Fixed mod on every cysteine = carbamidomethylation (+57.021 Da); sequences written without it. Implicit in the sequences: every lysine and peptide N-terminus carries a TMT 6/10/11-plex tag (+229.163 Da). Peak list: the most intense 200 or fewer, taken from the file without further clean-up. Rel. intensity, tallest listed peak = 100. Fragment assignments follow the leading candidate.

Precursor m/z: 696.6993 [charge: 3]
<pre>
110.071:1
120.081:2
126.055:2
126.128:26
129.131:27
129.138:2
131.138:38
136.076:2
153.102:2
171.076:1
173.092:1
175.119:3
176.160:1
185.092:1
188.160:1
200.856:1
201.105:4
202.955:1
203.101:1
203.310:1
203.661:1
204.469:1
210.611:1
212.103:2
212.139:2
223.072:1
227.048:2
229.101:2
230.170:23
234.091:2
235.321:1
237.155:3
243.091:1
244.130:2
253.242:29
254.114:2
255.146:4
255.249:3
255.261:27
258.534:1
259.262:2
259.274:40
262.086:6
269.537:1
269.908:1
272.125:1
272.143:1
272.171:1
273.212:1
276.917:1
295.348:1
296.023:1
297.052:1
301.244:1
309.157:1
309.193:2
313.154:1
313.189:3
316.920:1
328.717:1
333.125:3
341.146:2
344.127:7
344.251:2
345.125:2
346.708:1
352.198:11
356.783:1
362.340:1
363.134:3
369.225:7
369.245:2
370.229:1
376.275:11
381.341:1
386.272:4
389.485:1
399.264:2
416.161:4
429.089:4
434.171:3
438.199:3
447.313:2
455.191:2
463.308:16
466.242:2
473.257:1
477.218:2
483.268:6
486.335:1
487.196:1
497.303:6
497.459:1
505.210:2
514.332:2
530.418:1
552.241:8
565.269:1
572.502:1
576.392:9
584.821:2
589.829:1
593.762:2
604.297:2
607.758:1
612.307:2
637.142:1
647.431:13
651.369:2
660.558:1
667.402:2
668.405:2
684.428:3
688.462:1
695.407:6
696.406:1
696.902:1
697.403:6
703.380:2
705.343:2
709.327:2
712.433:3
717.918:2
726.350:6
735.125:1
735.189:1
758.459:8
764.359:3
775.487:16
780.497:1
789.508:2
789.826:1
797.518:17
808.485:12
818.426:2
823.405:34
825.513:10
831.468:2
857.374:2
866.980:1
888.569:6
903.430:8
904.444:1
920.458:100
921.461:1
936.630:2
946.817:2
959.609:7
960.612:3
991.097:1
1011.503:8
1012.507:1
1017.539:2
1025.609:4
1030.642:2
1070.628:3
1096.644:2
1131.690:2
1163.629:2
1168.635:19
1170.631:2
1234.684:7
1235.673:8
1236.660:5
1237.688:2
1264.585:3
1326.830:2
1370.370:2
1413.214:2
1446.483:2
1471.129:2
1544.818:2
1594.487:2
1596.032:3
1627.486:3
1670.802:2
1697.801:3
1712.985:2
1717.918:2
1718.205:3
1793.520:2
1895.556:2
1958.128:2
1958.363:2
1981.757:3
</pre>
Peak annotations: y1 = 175.119; y2 = 272.171; y3 = 369.225; y4 = 483.268; y5 = 612.307; y6 = 726.350; y7 = 823.405; y8 = 920.458; b1 = 386.272; b2 = 514.332; b4 = 712.433; b5 = 825.513; b8 = 1168.635; b8(2+) = 584.821; y2-NH3 = 255.146; y3-NH3 = 352.198; y4-NH3 = 466.242; y6-NH3 = 709.327; y8-NH3 = 903.430; b2-NH3 = 497.303; b5-NH3 = 808.485; a2 = 486.335; a5 = 797.518; int. PPN = 309.157; int. PNE = 341.146; int. PMD = 344.127; int. PPNE = 438.199; int. PNEN = 455.191; int. PPNEN = 552.241; cleaved tag = 230.170; reporter ion = 126.128; reporter ion = 129.131; reporter ion = 129.138; reporter ion = 131.138; y3 isotope = 370.229; y8 isotope = 921.461
Likeliest peptide: RQPTLPMDPPNENPPR (99%)
Calculated monoisotopic mass: 2087.0785 Da; Precursor error: -1.2 ppm; Explained intensity: 46%; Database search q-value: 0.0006

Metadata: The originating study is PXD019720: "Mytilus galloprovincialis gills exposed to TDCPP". Origin (species): Mytilus galloprovincialis. Experimental condition: run type: fraction series; material: gills; mixed conditions: control, solvent control (acetone) and TDCPP 10 µg/L at 7 and 28 days; extract: high pH reversed-phase peptide fraction; fraction: fraction 4. The digest was prepared with trypsin. The mass spectrometer was LTQ Orbitrap Elite.